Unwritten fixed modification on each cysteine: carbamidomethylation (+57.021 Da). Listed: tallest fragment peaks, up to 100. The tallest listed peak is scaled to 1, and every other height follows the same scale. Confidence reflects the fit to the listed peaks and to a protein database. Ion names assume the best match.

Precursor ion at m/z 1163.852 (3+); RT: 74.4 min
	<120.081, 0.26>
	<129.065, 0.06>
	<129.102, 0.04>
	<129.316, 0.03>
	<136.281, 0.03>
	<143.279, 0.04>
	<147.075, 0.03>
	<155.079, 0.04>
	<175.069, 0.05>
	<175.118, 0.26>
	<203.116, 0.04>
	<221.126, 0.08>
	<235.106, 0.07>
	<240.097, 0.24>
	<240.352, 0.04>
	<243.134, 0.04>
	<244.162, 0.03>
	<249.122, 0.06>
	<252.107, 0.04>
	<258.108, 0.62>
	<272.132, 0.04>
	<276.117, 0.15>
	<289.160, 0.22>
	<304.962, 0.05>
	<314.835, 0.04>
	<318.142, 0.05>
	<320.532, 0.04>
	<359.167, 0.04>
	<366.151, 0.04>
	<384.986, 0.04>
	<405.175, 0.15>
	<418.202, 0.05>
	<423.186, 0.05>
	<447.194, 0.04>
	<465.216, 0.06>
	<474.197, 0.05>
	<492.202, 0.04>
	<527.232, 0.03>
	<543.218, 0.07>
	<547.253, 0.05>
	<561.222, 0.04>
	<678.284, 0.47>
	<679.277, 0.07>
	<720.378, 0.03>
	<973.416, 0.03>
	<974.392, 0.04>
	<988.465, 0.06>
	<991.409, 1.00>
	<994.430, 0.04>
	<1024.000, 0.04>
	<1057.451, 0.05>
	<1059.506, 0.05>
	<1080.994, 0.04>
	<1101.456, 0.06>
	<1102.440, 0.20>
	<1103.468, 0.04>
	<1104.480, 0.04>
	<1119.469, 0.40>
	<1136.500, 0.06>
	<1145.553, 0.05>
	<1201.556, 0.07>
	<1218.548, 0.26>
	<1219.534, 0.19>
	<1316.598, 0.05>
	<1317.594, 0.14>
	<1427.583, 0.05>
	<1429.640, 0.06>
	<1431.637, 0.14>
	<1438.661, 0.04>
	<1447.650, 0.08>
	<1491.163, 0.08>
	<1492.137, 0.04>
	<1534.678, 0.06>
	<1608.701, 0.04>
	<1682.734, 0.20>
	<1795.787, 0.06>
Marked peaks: 175.118 y1 +R; 289.160 y2 +N; 418.202 y3 +E; 547.253 y4 +E; 678.284 y5 +M; 991.409 y8 +PTD; 1119.469 y9 +Q; 1218.548 y10 +V; 1317.594 y11 +V; 1431.637 y12 +N; 1682.734 y15 +GGH; 1201.556 y21^2; 175.069 b2 +SS; 276.117 b3 +T; 423.186 b4 +F; 1136.500 b21^2; 272.132 y2-17; 973.416 y8-18; 974.392 y8-17; 1101.456 y9-18; 1102.440 y9-17; 1608.701 y14-17; 1438.661 y25-17^2; 258.108 b3-18; 405.175 b4-18; 492.202 b5-18; 147.075 a2; 221.126 int(TF-28); 235.106 int(FS); 243.134 int(IE); 249.122 int(TF); 252.107 int(NH); 366.151 int(GGHN); 120.081 immonium F
Proposed peptide: SSTFSSFDNDIENHLIGGHNVVQPTDMEENR - 99%
Mods: none
Molecular formula: C146H221N43O55S
Theoretical neutral mass: 3488.5539 Da
Intensity explained: 70%
Bond coverage: 15 of 30
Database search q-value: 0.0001
Organism: Mus musculus
Observed mass: 3488.534 Da

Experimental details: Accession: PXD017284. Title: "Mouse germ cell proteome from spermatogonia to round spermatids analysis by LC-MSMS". The sample was obtained from Mus musculus. Experimental condition: material: male germ cells; fraction: fraction 1. The enzyme used for digestion was trypsin. Mass spectrometer: Q Exactive HF. Fragmentation method: HCD.